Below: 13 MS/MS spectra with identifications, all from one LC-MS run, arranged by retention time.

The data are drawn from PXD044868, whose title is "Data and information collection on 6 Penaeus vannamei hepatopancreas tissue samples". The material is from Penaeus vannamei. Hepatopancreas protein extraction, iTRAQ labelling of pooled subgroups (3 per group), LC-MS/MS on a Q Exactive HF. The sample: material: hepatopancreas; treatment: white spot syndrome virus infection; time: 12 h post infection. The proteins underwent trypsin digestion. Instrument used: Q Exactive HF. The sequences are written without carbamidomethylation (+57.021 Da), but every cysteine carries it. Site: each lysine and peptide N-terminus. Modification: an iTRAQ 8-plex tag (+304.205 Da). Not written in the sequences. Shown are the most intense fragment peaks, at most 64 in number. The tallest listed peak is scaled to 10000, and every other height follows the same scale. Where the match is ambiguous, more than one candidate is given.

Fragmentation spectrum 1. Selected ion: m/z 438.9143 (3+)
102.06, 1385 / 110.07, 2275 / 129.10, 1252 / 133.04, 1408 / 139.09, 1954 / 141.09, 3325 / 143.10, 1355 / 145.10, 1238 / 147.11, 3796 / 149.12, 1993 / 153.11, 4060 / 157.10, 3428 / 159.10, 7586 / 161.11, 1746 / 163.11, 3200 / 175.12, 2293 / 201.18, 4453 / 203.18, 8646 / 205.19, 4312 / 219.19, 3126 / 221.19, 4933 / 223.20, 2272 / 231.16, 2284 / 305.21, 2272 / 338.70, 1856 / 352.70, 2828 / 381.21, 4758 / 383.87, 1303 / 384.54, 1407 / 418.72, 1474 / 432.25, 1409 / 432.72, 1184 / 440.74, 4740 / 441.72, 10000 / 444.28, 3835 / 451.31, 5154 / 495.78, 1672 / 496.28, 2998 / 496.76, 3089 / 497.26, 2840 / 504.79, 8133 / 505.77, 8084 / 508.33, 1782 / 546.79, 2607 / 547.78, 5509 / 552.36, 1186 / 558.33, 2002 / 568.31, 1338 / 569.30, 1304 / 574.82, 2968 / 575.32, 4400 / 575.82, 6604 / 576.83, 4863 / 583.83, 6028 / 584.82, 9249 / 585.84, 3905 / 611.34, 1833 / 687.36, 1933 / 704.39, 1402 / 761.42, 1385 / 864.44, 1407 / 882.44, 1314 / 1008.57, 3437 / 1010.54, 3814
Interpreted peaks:
mz,ion
451.31,y1
611.34,y2
704.39,b5
418.72,y5-H2O 2+
102.06,immonium E
133.04,immonium C(cam)
Likeliest peptide: GVEGGCK
Reliability: probable, 90%

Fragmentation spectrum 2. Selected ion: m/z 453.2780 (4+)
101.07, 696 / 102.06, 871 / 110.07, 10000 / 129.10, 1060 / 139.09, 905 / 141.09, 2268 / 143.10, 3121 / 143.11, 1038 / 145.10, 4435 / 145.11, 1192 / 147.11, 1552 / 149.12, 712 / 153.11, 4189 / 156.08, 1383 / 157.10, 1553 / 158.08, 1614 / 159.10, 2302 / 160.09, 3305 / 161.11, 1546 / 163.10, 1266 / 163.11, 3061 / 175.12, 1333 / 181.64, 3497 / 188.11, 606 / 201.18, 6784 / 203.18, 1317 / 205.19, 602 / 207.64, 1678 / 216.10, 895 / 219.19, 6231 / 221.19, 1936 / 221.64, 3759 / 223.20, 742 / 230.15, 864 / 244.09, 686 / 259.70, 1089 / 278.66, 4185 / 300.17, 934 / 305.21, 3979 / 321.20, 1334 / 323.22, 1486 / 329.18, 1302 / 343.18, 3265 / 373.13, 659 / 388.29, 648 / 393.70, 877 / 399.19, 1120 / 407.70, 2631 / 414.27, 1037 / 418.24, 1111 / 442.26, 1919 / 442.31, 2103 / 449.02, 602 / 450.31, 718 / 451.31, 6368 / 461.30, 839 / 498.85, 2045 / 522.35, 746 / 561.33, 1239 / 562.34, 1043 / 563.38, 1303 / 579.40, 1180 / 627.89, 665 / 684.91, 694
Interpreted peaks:
mz,ion
451.31,y1
442.31,y2 2+
498.85,y3 2+
563.38,y4 2+
627.89,y5 2+
684.91,y6 2+
442.26,b1
221.64,b1 2+
278.66,b2 2+
343.18,b3 2+
407.70,b4 2+
399.19,b4-NH3 2+
414.27,a1
449.02,prec-NH3 4+
373.13,NEE internal
102.06,immonium E
110.07,immonium H
305.21,whole tag
Likeliest peptide: HNEEIKK
Reliability: confident, 99%

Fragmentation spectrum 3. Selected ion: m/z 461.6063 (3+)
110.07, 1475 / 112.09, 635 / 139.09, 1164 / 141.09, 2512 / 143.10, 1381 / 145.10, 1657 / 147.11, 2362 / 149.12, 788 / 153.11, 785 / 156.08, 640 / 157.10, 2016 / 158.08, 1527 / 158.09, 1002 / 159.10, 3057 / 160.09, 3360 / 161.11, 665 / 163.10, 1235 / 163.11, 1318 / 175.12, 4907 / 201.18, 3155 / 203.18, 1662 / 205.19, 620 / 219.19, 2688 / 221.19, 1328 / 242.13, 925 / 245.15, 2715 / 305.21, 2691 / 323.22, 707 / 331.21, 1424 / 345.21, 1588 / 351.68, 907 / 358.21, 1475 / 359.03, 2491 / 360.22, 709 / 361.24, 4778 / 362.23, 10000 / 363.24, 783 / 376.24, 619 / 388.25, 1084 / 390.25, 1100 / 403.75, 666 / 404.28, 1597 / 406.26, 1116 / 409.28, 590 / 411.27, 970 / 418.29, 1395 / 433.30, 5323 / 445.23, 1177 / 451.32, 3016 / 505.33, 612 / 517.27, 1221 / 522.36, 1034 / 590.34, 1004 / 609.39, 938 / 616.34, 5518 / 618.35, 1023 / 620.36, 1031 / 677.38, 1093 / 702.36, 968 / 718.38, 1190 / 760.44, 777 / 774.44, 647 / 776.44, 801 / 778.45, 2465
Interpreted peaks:
mz,ion
451.32,y1
522.36,y2
609.39,y3
406.26,b1
505.33,b2
620.36,b3
677.38,b4
774.44,b5
345.21,y4-NH3 2+
Likeliest peptide: TVDGPSAK
Reliability: probable, 90%

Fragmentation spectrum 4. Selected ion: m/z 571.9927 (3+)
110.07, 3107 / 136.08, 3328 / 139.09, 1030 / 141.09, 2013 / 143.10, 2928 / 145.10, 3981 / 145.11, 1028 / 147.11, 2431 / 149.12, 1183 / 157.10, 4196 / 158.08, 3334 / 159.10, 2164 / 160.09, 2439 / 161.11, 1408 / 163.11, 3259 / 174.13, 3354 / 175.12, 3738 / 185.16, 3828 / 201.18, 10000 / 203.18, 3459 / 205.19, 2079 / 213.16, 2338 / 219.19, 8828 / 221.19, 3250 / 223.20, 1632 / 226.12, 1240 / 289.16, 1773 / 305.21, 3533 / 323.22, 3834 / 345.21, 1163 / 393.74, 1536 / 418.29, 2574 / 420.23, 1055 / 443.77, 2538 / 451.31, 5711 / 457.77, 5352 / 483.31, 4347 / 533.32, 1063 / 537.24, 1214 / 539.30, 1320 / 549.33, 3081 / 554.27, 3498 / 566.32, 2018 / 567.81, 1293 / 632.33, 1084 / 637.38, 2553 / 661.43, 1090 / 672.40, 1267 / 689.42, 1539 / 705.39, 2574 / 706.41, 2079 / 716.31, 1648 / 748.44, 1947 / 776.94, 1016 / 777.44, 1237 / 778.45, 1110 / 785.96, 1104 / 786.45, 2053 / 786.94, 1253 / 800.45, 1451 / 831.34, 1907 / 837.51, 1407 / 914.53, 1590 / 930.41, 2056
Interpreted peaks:
mz,ion
451.31,y1
637.38,y3
800.45,y4
689.42,b3
345.21,b3 2+
393.74,b4 2+
914.53,b5
457.77,b5 2+
539.30,b6 2+
567.81,b7 2+
632.33,b8 2+
672.40,b3-NH3
661.43,a3
566.32,prec-NH3 3+
136.08,immonium Y
Likeliest peptide: REVPQYGEK
Reliability: confident, 98%

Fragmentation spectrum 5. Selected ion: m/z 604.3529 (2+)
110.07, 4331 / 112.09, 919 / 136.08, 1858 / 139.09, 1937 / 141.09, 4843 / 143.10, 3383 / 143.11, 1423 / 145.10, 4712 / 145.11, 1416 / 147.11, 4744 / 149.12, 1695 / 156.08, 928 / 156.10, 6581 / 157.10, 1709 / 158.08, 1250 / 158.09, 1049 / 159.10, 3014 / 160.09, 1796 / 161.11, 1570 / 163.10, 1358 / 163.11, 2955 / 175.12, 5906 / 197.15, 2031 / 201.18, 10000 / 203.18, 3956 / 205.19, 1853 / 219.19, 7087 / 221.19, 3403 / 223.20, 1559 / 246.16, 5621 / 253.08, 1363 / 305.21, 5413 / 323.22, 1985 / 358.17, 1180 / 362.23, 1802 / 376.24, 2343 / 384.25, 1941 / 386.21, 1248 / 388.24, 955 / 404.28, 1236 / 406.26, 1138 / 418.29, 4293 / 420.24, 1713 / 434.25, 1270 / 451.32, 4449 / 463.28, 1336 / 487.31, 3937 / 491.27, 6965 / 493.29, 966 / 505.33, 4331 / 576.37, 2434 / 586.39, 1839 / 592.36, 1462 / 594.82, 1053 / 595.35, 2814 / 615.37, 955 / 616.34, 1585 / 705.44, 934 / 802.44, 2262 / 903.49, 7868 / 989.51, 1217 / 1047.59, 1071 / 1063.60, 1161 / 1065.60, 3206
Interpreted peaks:
mz,ion
175.12,y1
246.16,y2
616.34,y5
802.44,y7
406.26,b1
493.29,b2
592.36,b3
705.44,b4
158.09,y1-NH3
358.17,y3-NH3
595.35,prec-H2O 2+
112.09,immonium R-NH3
Likeliest peptide: TSVLQEAR
Reliability: probable, 90%

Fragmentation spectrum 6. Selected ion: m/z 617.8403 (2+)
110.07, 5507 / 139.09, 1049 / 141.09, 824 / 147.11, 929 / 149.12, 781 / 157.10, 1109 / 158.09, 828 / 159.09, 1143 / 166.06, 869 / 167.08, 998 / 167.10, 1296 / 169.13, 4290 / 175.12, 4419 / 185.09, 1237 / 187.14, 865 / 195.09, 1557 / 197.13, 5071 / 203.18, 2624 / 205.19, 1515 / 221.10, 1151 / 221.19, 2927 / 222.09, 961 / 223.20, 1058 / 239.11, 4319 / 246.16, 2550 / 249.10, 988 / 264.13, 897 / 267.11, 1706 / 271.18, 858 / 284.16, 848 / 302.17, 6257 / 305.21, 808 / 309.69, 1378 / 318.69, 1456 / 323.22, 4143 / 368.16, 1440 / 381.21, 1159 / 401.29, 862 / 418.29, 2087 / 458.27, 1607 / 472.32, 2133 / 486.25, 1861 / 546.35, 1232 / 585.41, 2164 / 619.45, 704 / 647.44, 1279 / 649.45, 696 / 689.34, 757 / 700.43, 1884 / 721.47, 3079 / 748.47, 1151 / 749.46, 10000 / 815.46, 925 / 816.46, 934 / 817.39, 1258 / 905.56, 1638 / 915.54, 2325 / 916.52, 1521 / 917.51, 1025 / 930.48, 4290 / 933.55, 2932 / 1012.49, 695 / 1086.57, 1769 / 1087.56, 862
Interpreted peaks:
mz,ion
175.12,y1
246.16,y2
689.34,y5
817.39,y6
418.29,b1
546.35,b2
158.09,y1-NH3
159.09,immonium W
Likeliest peptide: LQWQEAR
Reliability: probable, 90%

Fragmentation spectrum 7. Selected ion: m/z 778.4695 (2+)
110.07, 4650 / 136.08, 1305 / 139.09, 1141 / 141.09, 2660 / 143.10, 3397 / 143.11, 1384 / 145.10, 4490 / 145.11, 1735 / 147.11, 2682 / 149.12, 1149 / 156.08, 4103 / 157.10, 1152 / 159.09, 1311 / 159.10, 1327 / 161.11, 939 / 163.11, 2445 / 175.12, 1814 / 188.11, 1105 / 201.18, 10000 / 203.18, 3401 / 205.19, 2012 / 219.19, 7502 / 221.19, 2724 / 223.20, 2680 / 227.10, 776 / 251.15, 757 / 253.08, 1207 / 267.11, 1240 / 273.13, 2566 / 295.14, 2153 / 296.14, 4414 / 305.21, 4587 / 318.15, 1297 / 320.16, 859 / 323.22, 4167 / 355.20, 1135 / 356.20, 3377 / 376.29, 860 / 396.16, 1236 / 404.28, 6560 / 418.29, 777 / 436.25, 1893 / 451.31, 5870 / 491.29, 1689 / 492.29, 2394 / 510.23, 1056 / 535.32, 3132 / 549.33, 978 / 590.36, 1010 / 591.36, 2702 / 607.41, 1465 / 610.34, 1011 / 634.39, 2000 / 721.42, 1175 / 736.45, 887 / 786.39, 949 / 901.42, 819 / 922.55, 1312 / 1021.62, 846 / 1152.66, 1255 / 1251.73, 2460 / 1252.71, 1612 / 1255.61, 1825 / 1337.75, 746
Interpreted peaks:
mz,ion
451.31,y1
607.41,y3
736.45,y4
922.55,y6
1021.62,y7
1152.66,y8
404.28,b1
535.32,b2
634.39,b3
721.42,b4
376.29,a1
Likeliest peptide: VMVSVEGVK
Reliability: confident, 99%

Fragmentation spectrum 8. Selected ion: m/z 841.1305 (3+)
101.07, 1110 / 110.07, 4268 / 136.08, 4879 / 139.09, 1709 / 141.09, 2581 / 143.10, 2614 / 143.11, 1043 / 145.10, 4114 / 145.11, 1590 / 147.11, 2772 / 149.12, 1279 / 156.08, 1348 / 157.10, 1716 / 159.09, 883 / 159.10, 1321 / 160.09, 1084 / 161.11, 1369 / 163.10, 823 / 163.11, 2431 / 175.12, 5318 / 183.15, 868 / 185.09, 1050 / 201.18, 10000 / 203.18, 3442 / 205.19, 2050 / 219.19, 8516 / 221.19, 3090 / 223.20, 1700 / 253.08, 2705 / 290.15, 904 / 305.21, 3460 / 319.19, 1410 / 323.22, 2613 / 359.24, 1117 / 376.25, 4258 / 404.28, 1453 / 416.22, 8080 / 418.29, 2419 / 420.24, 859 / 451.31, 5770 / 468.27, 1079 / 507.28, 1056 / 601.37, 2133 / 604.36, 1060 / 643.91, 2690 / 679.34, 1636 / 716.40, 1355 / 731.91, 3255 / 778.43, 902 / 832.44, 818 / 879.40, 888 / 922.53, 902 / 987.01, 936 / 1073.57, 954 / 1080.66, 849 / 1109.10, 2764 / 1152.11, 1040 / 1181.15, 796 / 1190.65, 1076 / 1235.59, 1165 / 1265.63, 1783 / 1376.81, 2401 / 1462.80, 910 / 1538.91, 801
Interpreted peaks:
mz,ion
451.31,y1
643.91,y9 2+
1073.57,y17 2+
376.25,b1
507.28,b2
679.34,b4
879.40,b6
1235.59,b9
359.24,y4-NH3 2+
101.07,immonium Q
Likeliest peptide: AMGDAEIQDGERLPLAVK
Reliability: probable, 90%

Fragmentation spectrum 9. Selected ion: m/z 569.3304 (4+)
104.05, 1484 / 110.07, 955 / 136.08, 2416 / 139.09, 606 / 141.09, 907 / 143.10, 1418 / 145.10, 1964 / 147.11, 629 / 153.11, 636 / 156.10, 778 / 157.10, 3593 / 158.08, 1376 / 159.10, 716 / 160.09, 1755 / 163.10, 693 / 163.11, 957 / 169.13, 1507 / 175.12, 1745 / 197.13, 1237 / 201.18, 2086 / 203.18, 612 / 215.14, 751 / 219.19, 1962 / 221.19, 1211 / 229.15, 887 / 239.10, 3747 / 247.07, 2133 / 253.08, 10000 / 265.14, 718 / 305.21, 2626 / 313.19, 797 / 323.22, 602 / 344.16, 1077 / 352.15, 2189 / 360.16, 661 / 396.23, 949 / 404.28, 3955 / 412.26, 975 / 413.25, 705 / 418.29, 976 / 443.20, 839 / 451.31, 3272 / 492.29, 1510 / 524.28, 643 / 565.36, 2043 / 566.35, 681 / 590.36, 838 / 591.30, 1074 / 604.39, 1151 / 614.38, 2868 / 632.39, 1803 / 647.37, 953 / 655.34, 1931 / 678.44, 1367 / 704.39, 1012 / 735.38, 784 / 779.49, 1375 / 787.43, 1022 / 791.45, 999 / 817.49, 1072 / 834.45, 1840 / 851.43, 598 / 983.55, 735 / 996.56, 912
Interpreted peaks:
mz,ion
175.12,y1
591.30,y5
704.39,y6
851.43,y7
524.28,y9 2+
404.28,b1
632.39,b3
614.38,b5 2+
787.43,y7-CH4SO
983.55,y9-CH4SO
604.39,a3
104.05,immonium M
136.08,immonium Y
Likeliest peptide: VLDYKPVM(+15.99)ITEVSR
Reliability: confident, 99%

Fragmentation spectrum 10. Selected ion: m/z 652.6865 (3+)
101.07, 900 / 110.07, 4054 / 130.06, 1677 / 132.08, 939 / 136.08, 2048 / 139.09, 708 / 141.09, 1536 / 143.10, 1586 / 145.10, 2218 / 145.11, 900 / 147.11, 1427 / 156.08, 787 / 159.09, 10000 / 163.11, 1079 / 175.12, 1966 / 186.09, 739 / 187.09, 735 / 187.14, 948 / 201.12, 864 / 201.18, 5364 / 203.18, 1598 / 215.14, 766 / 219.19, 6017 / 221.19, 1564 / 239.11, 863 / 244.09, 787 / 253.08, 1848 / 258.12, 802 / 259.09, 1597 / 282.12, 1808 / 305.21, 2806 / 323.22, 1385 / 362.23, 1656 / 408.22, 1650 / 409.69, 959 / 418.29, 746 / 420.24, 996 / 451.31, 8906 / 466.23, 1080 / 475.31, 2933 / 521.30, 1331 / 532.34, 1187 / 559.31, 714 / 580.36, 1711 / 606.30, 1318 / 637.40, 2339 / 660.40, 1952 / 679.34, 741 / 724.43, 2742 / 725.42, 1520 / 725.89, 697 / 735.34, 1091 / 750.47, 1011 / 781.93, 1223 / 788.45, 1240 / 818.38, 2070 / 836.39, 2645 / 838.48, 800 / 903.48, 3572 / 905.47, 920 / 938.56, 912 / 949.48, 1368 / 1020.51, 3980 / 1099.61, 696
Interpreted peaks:
mz,ion
451.31,y1
580.36,y2
750.47,y4
420.24,b1
606.30,b3
735.34,b4
836.39,b5
949.48,b6
1020.51,b7
818.38,b5-H2O
159.09,immonium W
Likeliest peptide: DADETIAWVAEK
Reliability: confident, 99%

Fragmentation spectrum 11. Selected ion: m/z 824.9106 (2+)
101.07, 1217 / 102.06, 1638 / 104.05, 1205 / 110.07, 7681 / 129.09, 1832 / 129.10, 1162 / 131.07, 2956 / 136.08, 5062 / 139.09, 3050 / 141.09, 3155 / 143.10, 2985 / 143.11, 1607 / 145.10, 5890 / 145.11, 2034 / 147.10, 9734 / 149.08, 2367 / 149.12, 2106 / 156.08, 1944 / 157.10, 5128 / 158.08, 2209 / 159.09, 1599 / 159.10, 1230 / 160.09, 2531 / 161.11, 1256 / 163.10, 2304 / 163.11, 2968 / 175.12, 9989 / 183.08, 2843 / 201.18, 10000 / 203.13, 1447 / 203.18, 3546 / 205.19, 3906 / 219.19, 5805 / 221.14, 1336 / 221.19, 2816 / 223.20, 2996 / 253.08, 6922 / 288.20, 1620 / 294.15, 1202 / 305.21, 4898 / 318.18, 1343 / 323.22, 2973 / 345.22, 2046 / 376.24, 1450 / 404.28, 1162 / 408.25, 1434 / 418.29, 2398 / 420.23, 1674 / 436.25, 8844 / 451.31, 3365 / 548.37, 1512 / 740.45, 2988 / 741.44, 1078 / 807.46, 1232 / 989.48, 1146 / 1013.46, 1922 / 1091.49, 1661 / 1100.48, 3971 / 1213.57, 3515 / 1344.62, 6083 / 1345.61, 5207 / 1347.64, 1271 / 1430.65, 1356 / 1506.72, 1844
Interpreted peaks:
mz,ion
175.12,y1
345.22,y3
1013.46,y9
1100.48,y10
1213.57,y11
436.25,b1
408.25,a1
102.06,immonium E
104.05,immonium M
136.08,immonium Y
Likeliest peptide: MISGMYMGEVAR
Reliability: probable, 90%

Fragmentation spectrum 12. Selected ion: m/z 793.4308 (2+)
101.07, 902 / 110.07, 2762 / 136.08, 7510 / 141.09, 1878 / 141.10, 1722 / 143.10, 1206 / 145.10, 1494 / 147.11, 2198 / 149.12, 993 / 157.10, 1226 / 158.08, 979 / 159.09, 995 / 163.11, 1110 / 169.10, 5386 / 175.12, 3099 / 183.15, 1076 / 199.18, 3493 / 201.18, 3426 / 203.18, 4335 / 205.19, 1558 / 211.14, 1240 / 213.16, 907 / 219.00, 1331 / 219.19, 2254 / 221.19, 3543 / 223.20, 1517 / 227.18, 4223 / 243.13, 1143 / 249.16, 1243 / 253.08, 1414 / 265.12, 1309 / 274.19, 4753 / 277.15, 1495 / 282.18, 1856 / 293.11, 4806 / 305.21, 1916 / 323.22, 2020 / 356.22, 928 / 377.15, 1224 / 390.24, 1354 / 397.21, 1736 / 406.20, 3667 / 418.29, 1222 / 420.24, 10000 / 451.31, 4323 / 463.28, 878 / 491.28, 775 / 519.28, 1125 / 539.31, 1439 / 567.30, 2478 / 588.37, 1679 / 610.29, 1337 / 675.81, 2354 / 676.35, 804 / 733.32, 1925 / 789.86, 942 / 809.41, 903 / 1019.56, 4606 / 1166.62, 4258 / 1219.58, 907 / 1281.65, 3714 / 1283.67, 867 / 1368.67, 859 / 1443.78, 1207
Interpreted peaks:
mz,ion
175.12,y1
274.19,y2
809.41,y7
1019.56,y9
1166.62,y10
420.24,b1
567.30,b2
539.31,a2
136.08,immonium Y
Likeliest peptide: DFPLSGYVEVR
Reliability: confident, 99%

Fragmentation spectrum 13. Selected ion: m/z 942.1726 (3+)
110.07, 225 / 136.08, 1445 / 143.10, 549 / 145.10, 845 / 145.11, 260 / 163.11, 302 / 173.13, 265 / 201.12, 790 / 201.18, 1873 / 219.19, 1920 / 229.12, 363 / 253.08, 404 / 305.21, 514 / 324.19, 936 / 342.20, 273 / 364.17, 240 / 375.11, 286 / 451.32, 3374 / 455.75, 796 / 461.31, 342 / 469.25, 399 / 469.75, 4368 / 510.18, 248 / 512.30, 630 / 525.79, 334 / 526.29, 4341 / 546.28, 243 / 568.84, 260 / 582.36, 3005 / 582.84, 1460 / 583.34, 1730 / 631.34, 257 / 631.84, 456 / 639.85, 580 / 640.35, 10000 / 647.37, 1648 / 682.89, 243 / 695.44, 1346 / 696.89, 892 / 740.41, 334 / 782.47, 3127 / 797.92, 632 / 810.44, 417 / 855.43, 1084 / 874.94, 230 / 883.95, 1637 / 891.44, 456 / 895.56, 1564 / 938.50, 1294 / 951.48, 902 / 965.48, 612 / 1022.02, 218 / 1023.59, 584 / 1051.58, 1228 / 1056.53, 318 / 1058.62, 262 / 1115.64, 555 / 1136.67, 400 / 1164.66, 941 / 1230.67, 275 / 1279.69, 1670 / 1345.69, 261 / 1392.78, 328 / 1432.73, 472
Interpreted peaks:
mz,ion
451.32,y1
582.36,y2
695.44,y3
782.47,y4
895.56,y5
1058.62,y6
1115.64,y7
1230.67,y8
1345.69,y9
1432.73,y10
461.31,b1
647.37,b3
324.19,b3 2+
810.44,b4
938.50,b5
469.75,b5 2+
1051.58,b6
526.29,b6 2+
1164.66,b7
582.84,b7 2+
1279.69,b8
640.35,b8 2+
1392.78,b9
696.89,b9 2+
740.41,b10 2+
797.92,b11 2+
855.43,b12 2+
883.95,b13 2+
965.48,b14 2+
1022.02,b15 2+
631.34,b8-H2O 2+
631.84,b8-NH3 2+
874.94,b13-H2O 2+
1056.53,b16-H2O 2+
1023.59,a6
1136.67,a7
173.13,IS-CO internal
201.12,IS internal
229.12,ID internal
342.20,LID internal
375.11,SDDG internal
136.08,immonium Y
305.21,whole tag
583.34,b7 2+ 13C
Likeliest peptide: RADYQLIDISDDGYLSLMK
Reliability: confident, 99%